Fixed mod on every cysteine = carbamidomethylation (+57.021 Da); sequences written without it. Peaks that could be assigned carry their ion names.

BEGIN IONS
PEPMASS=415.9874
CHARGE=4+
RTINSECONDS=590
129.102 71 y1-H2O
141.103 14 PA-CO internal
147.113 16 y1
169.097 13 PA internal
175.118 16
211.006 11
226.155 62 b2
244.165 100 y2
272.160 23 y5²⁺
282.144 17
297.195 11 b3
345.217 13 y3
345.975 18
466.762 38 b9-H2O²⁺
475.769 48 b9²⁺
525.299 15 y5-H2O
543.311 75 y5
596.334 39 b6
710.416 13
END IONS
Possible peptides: {"KPAPTTPKEPAPTTPK": "firm"}
Modifications: none | Chemical formula: C75H125N19O23 | Mass error: +0.6 ppm | Explained intensity: 88% | Backbone bonds with an ion: 8 of 15 | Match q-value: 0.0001 | Species: Homo sapiens | Order not shown by the fragments: K1-P2, P4-T6, P7-E9, P10-A11, P12-T13

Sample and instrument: The origin of the sample is Homo sapiens. Sample details: material: aortic valve leaflet; extract: 4 M guanidine hydrochloride extract (core matrisome), deglycosylated. Peptides were generated by digestion with trypsin. Which instrument and fragmentation? Q Exactive HF and HCD.